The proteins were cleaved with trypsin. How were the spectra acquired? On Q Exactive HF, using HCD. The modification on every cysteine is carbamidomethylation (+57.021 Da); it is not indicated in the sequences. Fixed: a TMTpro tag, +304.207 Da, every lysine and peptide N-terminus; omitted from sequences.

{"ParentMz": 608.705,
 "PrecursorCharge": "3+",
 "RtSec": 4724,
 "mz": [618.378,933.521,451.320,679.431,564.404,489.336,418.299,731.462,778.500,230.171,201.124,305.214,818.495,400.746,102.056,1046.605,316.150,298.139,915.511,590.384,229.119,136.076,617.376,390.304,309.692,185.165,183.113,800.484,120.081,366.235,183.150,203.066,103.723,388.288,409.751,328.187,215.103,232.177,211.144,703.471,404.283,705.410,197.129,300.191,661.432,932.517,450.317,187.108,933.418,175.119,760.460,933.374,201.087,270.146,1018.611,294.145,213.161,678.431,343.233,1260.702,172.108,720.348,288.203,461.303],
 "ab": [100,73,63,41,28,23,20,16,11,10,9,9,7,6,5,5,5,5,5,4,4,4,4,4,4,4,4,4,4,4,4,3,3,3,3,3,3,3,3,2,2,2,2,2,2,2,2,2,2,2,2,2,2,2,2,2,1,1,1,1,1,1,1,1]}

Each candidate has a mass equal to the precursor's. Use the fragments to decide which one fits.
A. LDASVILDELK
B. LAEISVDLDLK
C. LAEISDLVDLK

Answer: C (LAEISDLVDLK). How many b and y ions does each candidate match? 4 for A, 9 for B and 12 for C.

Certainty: high
Fragment assignments: 102.056 = imm E, 183.113 = internal IS-H2O, 185.165 = internal LV-CO, 187.108 = internal VD-CO, 201.087 = internal AE, 201.124 = internal IS, 203.066 = internal SD, 213.161 = internal LV, 215.103 = internal VD, 229.119 = internal DL, 298.139 = internal ISD-H2O, 305.214 = cleaved tag, 316.150 = internal ISD, 328.187 = internal DLV, 390.304 = a1+, 418.299 = b1+, 451.320 = y1+, 489.336 = b2+, 564.404 = y2+, 590.384 = a3+, 618.378 = b3+, 679.431 = y3+, 703.471 = a4+, 731.462 = b4+, 778.500 = y4+, 800.484 = b5-H2O+, 818.495 = b5+, 915.511 = b6-H2O+, 933.521 = b6+, 1018.611 = a7+, 1046.605 = b7+, 1260.702 = b9+